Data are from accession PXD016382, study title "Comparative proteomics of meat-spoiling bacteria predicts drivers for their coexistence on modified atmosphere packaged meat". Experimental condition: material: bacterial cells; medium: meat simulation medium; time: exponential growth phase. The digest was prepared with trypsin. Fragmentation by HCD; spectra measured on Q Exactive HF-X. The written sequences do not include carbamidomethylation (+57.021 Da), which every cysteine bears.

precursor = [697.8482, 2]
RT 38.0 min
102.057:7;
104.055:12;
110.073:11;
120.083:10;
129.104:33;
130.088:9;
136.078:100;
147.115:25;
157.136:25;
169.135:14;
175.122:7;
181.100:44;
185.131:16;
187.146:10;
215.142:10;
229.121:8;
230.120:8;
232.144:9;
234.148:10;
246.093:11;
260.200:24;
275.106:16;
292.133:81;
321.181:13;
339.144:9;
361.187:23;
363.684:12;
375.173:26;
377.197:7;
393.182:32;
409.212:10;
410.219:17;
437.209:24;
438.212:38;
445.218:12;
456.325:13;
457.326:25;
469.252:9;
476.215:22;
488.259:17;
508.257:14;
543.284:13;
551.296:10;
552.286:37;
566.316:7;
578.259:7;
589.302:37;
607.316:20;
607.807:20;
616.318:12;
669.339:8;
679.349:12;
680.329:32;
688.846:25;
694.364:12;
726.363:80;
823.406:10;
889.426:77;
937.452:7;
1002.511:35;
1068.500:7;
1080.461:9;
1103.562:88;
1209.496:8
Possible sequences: {"YQTLYHLDRGE": "99%"}
Molecular formula: C62H91N17O20
Monoisotopic mass: 1393.6626 Da
Error: +13.8 ppm
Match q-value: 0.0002
Protein: Thiol reductant ABC exporter subunit CydC (cydC, A0AAW9JLA8)
Protein positions: 590-600
Taxon: Carnobacterium maltaromaticum
Measured neutral mass: 1393.682 Da
Peak labels: [(102.06, "immonium E"), (110.07, "immonium H"), (136.08, "immonium Y"), (187.15, "internal-TL-CO"), (215.14, "internal-TL"), (229.12, "internal-LD"), (275.11, "b2-NH3"), (292.13, "b2"), (361.19, "y3"), (363.68, "y6++"), (375.17, "b3-H2O"), (393.18, "b3"), (445.22, "y7++"), (476.22, "y4"), (488.26, "b4-H2O"), (543.28, "y9-H2O++"), (552.29, "y9++"), (589.30, "y5"), (607.81, "y10-NH3++"), (616.32, "y10++"), (669.34, "b5"), (688.85, "p-H2O++"), (726.36, "y6"), (889.43, "y7"), (1002.51, "y8"), (1103.56, "y9")]